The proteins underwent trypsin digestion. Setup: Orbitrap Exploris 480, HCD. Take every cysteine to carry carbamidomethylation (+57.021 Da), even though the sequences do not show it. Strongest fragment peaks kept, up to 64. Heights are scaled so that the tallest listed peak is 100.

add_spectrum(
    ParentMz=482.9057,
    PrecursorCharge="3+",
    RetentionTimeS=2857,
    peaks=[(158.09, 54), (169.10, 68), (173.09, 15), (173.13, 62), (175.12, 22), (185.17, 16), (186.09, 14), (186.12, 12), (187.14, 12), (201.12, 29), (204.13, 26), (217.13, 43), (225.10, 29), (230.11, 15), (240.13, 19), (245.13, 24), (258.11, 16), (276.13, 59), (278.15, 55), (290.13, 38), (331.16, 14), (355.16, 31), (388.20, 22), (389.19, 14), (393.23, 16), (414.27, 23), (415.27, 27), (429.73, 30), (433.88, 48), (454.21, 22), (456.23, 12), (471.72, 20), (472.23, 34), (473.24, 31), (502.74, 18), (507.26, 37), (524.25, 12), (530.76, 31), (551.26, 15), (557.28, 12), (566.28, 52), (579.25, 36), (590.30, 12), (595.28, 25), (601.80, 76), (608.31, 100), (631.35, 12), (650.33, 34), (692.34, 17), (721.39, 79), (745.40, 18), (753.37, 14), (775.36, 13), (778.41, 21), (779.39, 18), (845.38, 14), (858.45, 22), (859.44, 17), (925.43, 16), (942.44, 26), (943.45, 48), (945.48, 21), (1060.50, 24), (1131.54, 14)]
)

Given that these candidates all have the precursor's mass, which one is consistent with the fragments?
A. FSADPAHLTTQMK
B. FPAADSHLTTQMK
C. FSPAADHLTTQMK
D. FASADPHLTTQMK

The answer is FPAADSHLTTQMK, option B.

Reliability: 0.99
Annotation: {"217.13": "a2", "240.13": "int(PAA)", "245.13": "b2", "258.11": "int(AAD)", "278.15": "y2", "331.16": "int(TTQ)", "355.16": "int(PAAD)", "388.20": "y3-H2O", "389.19": "y3-NH3", "429.73": "y7²⁺", "433.88": "y12³⁺", "473.24": "y8²⁺", "507.26": "y4", "530.76": "y9²⁺", "566.28": "y10²⁺", "579.25": "int(PAADSH)", "590.30": "y5-H2O", "601.80": "y11²⁺", "608.31": "y5", "650.33": "y12²⁺", "721.39": "y6", "858.45": "y7", "945.48": "y8", "1060.50": "y9", "1131.54": "y10"}